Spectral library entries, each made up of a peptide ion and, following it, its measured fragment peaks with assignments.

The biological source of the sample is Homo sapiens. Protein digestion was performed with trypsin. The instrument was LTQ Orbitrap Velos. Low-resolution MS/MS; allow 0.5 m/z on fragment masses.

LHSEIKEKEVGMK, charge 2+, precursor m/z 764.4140
x:250.42 | y:43
x:251.50 | y:24
x:284.13 | y:13
x:290.47 | y:43
x:384.45 | y:10
x:431.21 | y:16
x:434.42 | y:68 | assignment:y4
x:492.44 | y:34
x:538.88 | y:14
x:544.91 | y:17
x:563.11 | y:17 | assignment:y5
x:571.37 | y:27
x:580.21 | y:35 | assignment:b5
x:612.30 | y:10
x:637.85 | y:29
x:639.47 | y:93 | assignment:y11 2+
x:655.91 | y:15
x:657.39 | y:14
x:671.72 | y:12
x:673.65 | y:43
x:682.93 | y:17
x:691.43 | y:48 | assignment:y6
x:692.23 | y:15 | assignment:y6 M+1
x:702.13 | y:41
x:702.83 | y:15
x:707.80 | y:100 | assignment:y12 2+
x:711.42 | y:35
x:731.73 | y:60
x:733.23 | y:10
x:737.96 | y:52
x:738.64 | y:32
x:740.54 | y:46
x:743.02 | y:21
x:746.49 | y:82
x:747.21 | y:17
x:748.56 | y:10
x:750.33 | y:11
x:755.07 | y:73
x:755.84 | y:37
x:801.80 | y:32
x:810.10 | y:10
x:819.53 | y:30 | assignment:b7-H2O
x:821.24 | y:27
x:837.44 | y:35 | assignment:b7
x:840.39 | y:10
x:861.43 | y:20
x:862.25 | y:10
x:899.17 | y:31
x:908.67 | y:30
x:1043.35 | y:12
x:1061.67 | y:35 | assignment:y9
x:1076.73 | y:31
x:1077.54 | y:38
x:1114.55 | y:10
x:1131.54 | y:28
x:1132.41 | y:16
x:1136.59 | y:13
x:1190.62 | y:30 | assignment:y10
x:1191.30 | y:15
x:1242.38 | y:14
x:1259.79 | y:15
x:1271.70 | y:17
x:1277.56 | y:86 | assignment:y11
x:1278.54 | y:63 | assignment:y11 M+1
How sure: 0.99

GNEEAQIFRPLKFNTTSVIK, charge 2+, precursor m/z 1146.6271
x:872.11 | y:16
x:887.92 | y:8
x:889.39 | y:14 | assignment:b8
x:891.41 | y:13 | assignment:y8-H2O
x:909.45 | y:17 | assignment:y8
x:914.51 | y:13
x:923.60 | y:17
x:924.70 | y:13
x:932.20 | y:51 | assignment:y16 2+
x:988.38 | y:20
x:996.76 | y:39 | assignment:y17 2+
x:999.01 | y:9
x:999.68 | y:12
x:1003.30 | y:27
x:1008.05 | y:15
x:1008.78 | y:15
x:1017.21 | y:39 | assignment:b18 2+
x:1037.36 | y:9 | assignment:y9
x:1041.77 | y:9
x:1045.45 | y:100 | assignment:b9
x:1046.49 | y:38 | assignment:b9 M+1
x:1047.39 | y:14
x:1052.49 | y:12
x:1059.67 | y:19
x:1061.02 | y:17 | assignment:y18 2+
x:1064.80 | y:27
x:1065.54 | y:30
x:1073.39 | y:54
x:1074.18 | y:82
x:1082.44 | y:71
x:1083.17 | y:75
x:1084.52 | y:10
x:1101.50 | y:27
x:1106.66 | y:16
x:1115.71 | y:25
x:1116.67 | y:17
x:1120.19 | y:12
x:1124.82 | y:36
x:1125.69 | y:12
x:1126.87 | y:10
x:1128.75 | y:80
x:1129.62 | y:53
x:1239.52 | y:9
x:1247.71 | y:23 | assignment:y11
x:1255.40 | y:45 | assignment:b11
x:1256.46 | y:24 | assignment:b11 M+1
x:1257.48 | y:21
x:1258.52 | y:12
x:1273.59 | y:9
x:1291.78 | y:19
x:1383.56 | y:27 | assignment:b12
x:1384.57 | y:15 | assignment:b12 M+1
x:1386.62 | y:9
x:1387.70 | y:10
x:1403.68 | y:11 | assignment:y12
x:1404.88 | y:31
x:1405.97 | y:12
x:1517.74 | y:12
x:1530.54 | y:15 | assignment:b13
x:1531.69 | y:13 | assignment:b13 M+1
x:1550.64 | y:19 | assignment:y13
x:1551.91 | y:9
x:1644.50 | y:9
x:1645.82 | y:11
How sure: 0.99

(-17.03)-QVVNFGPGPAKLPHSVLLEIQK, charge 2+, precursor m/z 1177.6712
x:517.41 | y:7 | assignment:y4
x:571.33 | y:23 | assignment:b5
x:630.33 | y:10 | assignment:y5
x:743.42 | y:14 | assignment:y6
x:748.00 | y:8 | assignment:b15-H2O 2+
x:755.34 | y:15
x:757.25 | y:12
x:764.23 | y:20 | assignment:b8-H2O
x:765.09 | y:11 | assignment:b8-H2O M+1
x:797.61 | y:12
x:806.37 | y:10 | assignment:b16 2+ or y15-H2O 2+
x:842.81 | y:7
x:863.13 | y:35 | assignment:b17 2+
x:864.72 | y:18
x:871.21 | y:10
x:888.80 | y:7
x:889.51 | y:8
x:892.86 | y:34 | assignment:y17 2+
x:893.69 | y:9
x:919.28 | y:8
x:919.91 | y:8
x:932.79 | y:7
x:950.07 | y:10
x:966.06 | y:11 | assignment:y18 2+
x:975.14 | y:13
x:975.93 | y:15
x:984.25 | y:100 | assignment:b19 2+
x:985.06 | y:9
x:1017.38 | y:9
x:1023.02 | y:10 | assignment:y19 2+
x:1023.74 | y:14
x:1026.83 | y:15
x:1040.52 | y:43 | assignment:b20 2+
x:1061.27 | y:7 | assignment:b11-NH3
x:1072.64 | y:8 | assignment:y20 2+
x:1104.63 | y:49 | assignment:b21 2+
x:1105.39 | y:14
x:1113.46 | y:12
x:1114.16 | y:11
x:1142.70 | y:15
x:1145.76 | y:9 | assignment:y10-H2O
x:1159.95 | y:19
x:1160.56 | y:11
x:1163.60 | y:52 | assignment:y10
x:1164.56 | y:25 | assignment:y10 M+1
x:1210.84 | y:7
x:1276.75 | y:15 | assignment:y11
x:1298.58 | y:7
x:1304.10 | y:7
x:1396.41 | y:7
x:1425.65 | y:8 | assignment:b14
x:1453.19 | y:10
x:1471.68 | y:13
x:1509.62 | y:7
x:1573.46 | y:18
x:1611.67 | y:20 | assignment:b16
x:1612.59 | y:15 | assignment:b16 M+1
x:1724.88 | y:17 | assignment:b17
x:1725.76 | y:13 | assignment:b17 M+1
x:1837.73 | y:37 | assignment:b18
x:1838.81 | y:20 | assignment:b18 M+1
x:1966.79 | y:8 | assignment:b19
x:1967.64 | y:8 | assignment:b19 M+1
x:1969.00 | y:12
How sure: 0.99